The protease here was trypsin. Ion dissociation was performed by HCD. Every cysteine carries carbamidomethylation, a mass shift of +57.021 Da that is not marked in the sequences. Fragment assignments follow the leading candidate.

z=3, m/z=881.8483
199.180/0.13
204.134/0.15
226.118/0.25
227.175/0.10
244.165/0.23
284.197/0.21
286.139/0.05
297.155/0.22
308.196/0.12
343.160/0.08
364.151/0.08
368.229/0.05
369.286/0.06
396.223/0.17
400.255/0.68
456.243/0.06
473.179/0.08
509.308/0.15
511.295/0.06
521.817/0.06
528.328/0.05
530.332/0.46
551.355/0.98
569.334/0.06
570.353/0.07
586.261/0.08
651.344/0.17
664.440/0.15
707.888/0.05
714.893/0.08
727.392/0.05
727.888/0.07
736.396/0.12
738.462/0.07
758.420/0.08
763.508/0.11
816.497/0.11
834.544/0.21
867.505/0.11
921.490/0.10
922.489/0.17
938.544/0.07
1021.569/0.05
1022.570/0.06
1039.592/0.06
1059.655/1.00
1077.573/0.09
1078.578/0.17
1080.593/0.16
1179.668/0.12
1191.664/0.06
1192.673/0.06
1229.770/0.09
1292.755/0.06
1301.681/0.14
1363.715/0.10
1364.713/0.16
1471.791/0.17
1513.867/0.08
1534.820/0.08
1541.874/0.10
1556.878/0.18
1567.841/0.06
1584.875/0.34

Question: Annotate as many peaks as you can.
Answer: y10 = 1059.66, y5 = 551.36, y10(2+) = 530.33, b14 = 1584.88, b2-H2O = 226.12, y2 = 244.17, int. PQA = 297.16, int. LGI = 284.20, y8 = 834.54, a14 = 1556.88, b13 = 1471.79, b11(2+) = 651.34, int. GIPQ = 396.22, y6 = 664.44, int. PQAVL = 509.31, b11 = 1301.68, b13(2+) = 736.40, int. LPP = 308.20, y7 = 763.51, b7 = 867.51, y12 = 1229.77, int. TFD = 364.15, b8 = 938.54, b13-NH3(2+) = 727.89, b6 = 738.46, b9-NH3 = 1022.57, y10-NH3(2+) = 521.82, b9 = 1039.59, b14-NH3 = 1567.84, b4-NH3 = 511.30, b4 = 528.33, int. DLG = 286.14, b12(2+) = 707.89, b13-H2O(2+) = 727.39

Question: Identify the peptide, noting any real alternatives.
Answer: [Carbamyl]-SLKRPLEATFDLGIPQAVLPPLPK
Assignment confidence: 0.99